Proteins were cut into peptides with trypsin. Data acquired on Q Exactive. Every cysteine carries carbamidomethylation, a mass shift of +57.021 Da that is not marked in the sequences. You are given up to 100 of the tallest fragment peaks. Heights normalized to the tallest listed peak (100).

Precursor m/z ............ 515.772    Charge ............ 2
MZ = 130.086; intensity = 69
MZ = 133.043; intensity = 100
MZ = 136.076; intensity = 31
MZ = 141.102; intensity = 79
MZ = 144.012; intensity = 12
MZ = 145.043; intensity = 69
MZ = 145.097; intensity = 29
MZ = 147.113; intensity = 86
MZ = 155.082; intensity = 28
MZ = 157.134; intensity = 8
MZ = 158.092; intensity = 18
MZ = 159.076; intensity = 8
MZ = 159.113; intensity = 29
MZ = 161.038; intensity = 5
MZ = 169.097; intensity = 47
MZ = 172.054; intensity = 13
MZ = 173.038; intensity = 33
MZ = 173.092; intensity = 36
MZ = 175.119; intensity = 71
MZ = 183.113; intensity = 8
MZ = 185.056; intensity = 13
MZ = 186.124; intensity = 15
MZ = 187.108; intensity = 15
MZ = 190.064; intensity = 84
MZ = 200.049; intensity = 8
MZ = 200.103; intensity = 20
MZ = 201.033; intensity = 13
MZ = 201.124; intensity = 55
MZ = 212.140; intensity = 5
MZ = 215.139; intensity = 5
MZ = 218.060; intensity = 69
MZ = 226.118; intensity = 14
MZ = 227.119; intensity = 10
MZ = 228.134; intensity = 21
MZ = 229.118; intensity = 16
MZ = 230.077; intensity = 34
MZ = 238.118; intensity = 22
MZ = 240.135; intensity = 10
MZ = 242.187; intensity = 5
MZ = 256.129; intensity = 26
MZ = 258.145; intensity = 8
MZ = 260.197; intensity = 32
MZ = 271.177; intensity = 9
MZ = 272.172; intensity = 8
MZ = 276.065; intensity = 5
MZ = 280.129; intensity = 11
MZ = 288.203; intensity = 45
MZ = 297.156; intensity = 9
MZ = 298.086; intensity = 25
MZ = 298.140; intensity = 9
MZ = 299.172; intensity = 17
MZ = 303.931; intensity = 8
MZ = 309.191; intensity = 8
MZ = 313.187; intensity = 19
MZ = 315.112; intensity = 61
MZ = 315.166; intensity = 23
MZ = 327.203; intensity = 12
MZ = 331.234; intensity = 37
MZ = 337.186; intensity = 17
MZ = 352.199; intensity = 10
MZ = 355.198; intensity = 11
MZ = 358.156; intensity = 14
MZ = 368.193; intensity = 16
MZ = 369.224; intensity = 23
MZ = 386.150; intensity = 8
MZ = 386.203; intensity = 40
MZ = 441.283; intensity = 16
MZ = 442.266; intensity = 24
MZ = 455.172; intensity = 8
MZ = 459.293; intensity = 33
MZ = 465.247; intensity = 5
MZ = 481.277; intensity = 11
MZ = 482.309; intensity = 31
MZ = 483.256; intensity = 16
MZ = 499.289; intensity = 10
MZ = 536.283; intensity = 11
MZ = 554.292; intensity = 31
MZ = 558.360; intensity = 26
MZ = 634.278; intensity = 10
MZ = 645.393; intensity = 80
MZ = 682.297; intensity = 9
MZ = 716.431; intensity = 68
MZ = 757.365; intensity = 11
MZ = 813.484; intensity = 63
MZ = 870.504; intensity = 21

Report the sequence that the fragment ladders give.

The precursor has m/z 515.772 and charge 2+, which gives a neutral mass of 1029.529 Da.

y series, read from the C-terminus, beginning at water plus a proton (19.018):
y1 147.113: +128.095 = K
y2 260.197: +113.084 = L/I
y3 331.234: +71.037 = A
y4 459.293: +128.059 = Q
y5 558.360: +99.067 = V
y6 645.393: +87.033 = S
y7 716.431: +71.038 = A
y8 813.484: +97.053 = P
y9 870.504: +57.020 = G
Taking the last y ion from MH+ leaves 160.03 = C(+57.02)

With a proton (1.007) as the starting point, the b ladder from the N-terminus reads:
b2 218.060: +217.053 = possibly C(+57.02) + G (order not shown)
b3 315.112: +97.052 = P
b4 386.150: +71.038 = A

So the match is CGPASVQALK, and its mass works out to 1029.528 Da. Caveat: nothing in these steps tells L from I.

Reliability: very high
Peak annotations: 147.113: y1, 260.197: y2, 331.234: y3, 459.293: y4, 558.360: y5, 645.393: y6, 716.431: y7, 813.484: y8, 870.504: y9, 218.060: b2, 315.112: b3, 386.150: b4, 130.086: y1-NH3, 242.187: y2-H2O, 441.283: y4-H2O, 442.266: y4-NH3, 200.049: b2-H2O, 455.172: b5-H2O, 682.297: b7-H2O, 133.043: a1, 190.064: a2, 358.156: a4, 141.102: internal-PA-CO, 155.082: internal-GP, 159.076: internal-AS, 159.113: internal-SV-CO, 169.097: internal-PA, 187.108: internal-SV, 200.103: internal-QA, 226.118: internal-GPA, 228.134: internal-VQ, 238.118: internal-PAS-H2O, 240.135: internal-ASV-H2O, 256.129: internal-PAS, 258.145: internal-ASV, 297.156: internal-SVQ-H2O, 299.172: internal-VQA, 313.187: internal-QAL, 315.166: internal-SVQ, 355.198: internal-PASV, 386.203: internal-ASVQ, 483.256: internal-PASVQ, 554.292: internal-PASVQA